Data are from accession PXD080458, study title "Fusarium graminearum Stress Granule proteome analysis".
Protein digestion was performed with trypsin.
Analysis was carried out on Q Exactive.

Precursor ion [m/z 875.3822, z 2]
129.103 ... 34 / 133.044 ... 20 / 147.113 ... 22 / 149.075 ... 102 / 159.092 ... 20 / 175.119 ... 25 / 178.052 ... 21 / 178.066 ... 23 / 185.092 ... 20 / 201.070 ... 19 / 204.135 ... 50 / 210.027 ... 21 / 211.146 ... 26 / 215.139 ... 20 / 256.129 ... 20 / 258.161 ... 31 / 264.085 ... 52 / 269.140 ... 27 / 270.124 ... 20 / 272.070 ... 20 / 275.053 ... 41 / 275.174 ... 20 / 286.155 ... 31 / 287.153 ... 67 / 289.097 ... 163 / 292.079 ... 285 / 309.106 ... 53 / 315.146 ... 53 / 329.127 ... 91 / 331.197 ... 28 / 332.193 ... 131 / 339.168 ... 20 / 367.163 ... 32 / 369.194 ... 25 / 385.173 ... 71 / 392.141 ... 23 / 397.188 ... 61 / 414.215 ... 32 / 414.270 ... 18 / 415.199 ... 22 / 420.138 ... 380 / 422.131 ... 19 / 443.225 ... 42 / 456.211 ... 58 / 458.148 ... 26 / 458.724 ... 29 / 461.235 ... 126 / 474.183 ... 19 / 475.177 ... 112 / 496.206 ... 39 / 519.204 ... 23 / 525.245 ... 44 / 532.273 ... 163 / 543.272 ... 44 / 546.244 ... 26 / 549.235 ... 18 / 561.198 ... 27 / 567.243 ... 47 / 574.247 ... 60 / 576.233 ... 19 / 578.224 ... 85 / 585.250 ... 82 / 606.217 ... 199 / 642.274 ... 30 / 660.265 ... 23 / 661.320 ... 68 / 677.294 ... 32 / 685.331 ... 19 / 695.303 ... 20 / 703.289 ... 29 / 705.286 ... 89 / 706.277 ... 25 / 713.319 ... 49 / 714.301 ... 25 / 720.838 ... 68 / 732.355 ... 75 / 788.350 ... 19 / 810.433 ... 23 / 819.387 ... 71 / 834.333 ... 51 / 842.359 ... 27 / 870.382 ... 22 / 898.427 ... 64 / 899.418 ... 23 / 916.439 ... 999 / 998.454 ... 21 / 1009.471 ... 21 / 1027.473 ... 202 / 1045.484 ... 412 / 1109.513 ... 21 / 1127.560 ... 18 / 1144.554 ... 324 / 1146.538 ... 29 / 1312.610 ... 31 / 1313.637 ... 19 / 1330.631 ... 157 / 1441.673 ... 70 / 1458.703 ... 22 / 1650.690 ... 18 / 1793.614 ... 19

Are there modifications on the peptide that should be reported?
Affirmative: carbamidomethylation on C2.

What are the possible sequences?
MC[+57.0215]QWVEPSAEAEGAGK 99%

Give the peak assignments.
129.103,y1-H2O
133.044,C(cam) immonium
147.113,y1
159.092,W immonium
185.092,internal-PS
204.135,y2
256.129,internal-PSA
258.161,internal-WV-CO
264.085,a2
275.174,y3
286.155,internal-WV
287.153,internal-QW-CO
289.097,internal-C[+57.0215]Q
292.079,b2
315.146,internal-QW
332.193,y4
385.173,internal-EPSA
392.141,a3
397.188,internal-WVE-H2O
414.215,internal-QWV
415.199,internal-WVE
420.138,b3
443.225,y5-H2O
456.211,internal-PSAEA
458.724,y10++
461.235,y5
475.177,internal-C[+57.0215]QW
532.273,y6
574.247,internal-C[+57.0215]QWV
578.224,a4
585.250,internal-PSAEAE
606.217,b4
661.320,y7
677.294,a5
705.286,b5
720.838,y14-H2O++
732.355,y8
819.387,y9
834.333,b6
898.427,y10-H2O
899.418,y10-NH3
916.439,y10
1027.473,y11-H2O
1045.484,y11
1144.554,y12
1312.610,y13-H2O
1330.631,y13
1441.673,y14-NH3
1458.703,y14

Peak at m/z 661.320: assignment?
At m/z 661.320: y7, corresponding to the last 7 residues (EAEGAGK), charge 1+.